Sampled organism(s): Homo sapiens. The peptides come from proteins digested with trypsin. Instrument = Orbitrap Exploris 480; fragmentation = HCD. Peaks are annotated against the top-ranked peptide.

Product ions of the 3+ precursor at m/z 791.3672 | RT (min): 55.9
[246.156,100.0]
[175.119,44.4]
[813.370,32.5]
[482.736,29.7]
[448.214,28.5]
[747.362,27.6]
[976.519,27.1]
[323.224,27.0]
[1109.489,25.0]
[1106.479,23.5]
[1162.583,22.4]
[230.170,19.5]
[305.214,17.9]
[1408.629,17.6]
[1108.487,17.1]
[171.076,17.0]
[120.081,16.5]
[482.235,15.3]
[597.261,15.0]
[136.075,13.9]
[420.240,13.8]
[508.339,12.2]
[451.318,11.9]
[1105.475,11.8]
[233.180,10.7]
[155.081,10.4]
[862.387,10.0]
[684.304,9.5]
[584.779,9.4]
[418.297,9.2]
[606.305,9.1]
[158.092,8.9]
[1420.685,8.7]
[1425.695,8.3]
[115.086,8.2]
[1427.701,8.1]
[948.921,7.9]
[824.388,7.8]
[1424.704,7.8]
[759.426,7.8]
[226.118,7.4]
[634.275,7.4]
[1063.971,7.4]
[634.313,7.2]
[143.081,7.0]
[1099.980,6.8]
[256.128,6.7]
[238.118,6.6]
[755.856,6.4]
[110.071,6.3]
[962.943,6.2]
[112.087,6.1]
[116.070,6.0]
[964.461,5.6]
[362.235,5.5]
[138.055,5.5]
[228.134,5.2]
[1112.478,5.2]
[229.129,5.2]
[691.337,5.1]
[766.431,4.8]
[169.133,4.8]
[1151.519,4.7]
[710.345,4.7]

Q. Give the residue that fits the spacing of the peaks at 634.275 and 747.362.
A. The distance between the peaks is 113.087, which fits the residue mass of leucine or isoleucine (L/I), 113.084.

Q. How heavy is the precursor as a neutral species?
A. In daltons, 2371.080, from (m/z − 1.00728) × 3.

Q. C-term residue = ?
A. Arginine (R)

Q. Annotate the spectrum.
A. 175.12 -> y1, 246.16 -> y2, 448.21 -> y4, 634.28 -> y6, 747.36 -> y7, 862.39 -> y8, 1105.48 -> y10, 1408.63 -> y13, 362.24 -> b1, 964.46 -> b6, 482.74 -> b6(2+), 584.78 -> b8(2+), 634.31 -> b9(2+), 691.34 -> b10(2+), 755.86 -> b11(2+), 813.37 -> b12(2+), 962.94 -> b15(2+), 1063.97 -> b17(2+), 158.09 -> y1-NH3, 229.13 -> y2-NH3, 1151.52 -> b8-NH3, 112.09 -> R-NH3 immonium, 120.08 -> F immonium, 305.21 -> cleaved tag

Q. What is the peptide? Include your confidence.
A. {"(+304.21)-GDRSEDFGVNEDLADSDAR": "99%"}

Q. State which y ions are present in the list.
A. y1, y2, y4, y6, y7, y8, y10 and y13.

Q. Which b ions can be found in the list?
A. b1, b6, b8, b9, b10, b11, b12, b15 and b17.

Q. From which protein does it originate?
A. Annexin A1 (ANXA1, P04083), residues 186 to 204.

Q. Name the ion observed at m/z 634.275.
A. m/z 634.275 is y6: the last 6 residues (ADSDAR), charge 1+.